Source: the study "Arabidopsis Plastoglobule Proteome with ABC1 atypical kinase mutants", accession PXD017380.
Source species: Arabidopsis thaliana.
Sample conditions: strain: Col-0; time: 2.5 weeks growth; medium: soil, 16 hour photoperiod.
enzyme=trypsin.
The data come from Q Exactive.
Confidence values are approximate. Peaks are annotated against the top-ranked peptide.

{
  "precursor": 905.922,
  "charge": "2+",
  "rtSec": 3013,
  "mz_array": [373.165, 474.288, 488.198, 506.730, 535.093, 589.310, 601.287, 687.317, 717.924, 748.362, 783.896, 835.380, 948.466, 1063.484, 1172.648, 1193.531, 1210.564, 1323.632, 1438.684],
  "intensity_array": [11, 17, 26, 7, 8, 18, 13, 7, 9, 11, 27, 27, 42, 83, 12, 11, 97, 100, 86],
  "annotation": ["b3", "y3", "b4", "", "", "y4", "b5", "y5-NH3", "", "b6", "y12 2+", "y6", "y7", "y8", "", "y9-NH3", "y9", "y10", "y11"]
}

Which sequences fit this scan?
DEKDLFDIMDDWLR, probability 99%

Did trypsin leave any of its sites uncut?
Cleavage was missed after K3, for a total of 1.

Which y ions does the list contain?
y3, y4, y6, y7, y8, y9, y10, y11 and y12.